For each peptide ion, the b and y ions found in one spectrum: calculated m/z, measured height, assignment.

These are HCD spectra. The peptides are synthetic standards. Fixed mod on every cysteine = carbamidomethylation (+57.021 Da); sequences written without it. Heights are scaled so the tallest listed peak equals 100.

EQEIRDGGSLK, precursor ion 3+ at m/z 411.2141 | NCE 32
    147.113 <100%> <y1>
    258.108 <6%> <b2>
    260.197 <14%> <y2>
    347.229 <4%> <y3>
    366.704 <62%> <y7 2+>
    404.250 <4%> <y4>
    423.246 <41%> <y8 2+>
    461.272 <12%> <y5>
    487.767 <38%> <y9 2+>
    551.796 <7%> <y10 2+>
    576.299 <9%> <y6>

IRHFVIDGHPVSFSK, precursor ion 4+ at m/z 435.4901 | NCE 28
    147.113 <76%> <y1>
    204.129 <16%> <b3 2+>
    234.145 <26%> <y2>
    256.162 <4%> <b6 3+>
    270.192 <13%> <b2>
    277.664 <48%> <b4 2+>
    284.160 <4%> <y5 2+>
    327.198 <46%> <b5 2+>
    332.687 <100%> <y6 2+>
    359.198 <16%> <b9 3+>
    381.213 <9%> <y3>
    407.251 <97%> <b3>
    429.727 <20%> <y8 2+>
    441.253 <15%> <b7 2+>
    468.245 <52%> <y4>
    469.764 <11%> <b8 2+>
    487.241 <41%> <y9 2+>
    538.293 <45%> <b9 2+>
    543.783 <84%> <y10 2+>
    554.320 <61%> <b4>
    567.314 <29%> <y5>
    593.317 <21%> <y11 2+>
    653.388 <26%> <b5>
    664.366 <76%> <y6>
    679.870 <13%> <b12 2+>
    881.499 <10%> <b7>
    938.521 <24%> <b8>
    973.474 <9%> <y9>

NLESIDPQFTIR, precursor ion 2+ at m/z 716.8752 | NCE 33
    175.119 <8%> <y1>
    228.134 <33%> <b2>
    288.203 <2%> <y2>
    357.177 <18%> <b3>
    381.219 <4%> <y6 2+>
    389.251 <5%> <y3>
    438.732 <1%> <y7 2+>
    444.209 <4%> <b4>
    536.319 <4%> <y4>
    664.378 <1%> <y5>
    672.320 <1%> <b6>
    761.430 <100%> <y6>
    876.457 <21%> <y7>
    989.541 <8%> <y8>
    1076.573 <23%> <y9>
    1205.616 <20%> <y10>

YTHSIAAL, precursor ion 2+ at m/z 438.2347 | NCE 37
    132.102 <100%> <y1>
    203.139 <28%> <y2>
    245.108 <1%> <b4 2+>
    265.118 <2%> <b2>
    306.179 <2%> <y6 2+>
    402.177 <28%> <b3>
    489.209 <41%> <b4>
    602.293 <6%> <b5>
    673.330 <10%> <b6>
    744.367 <2%> <b7>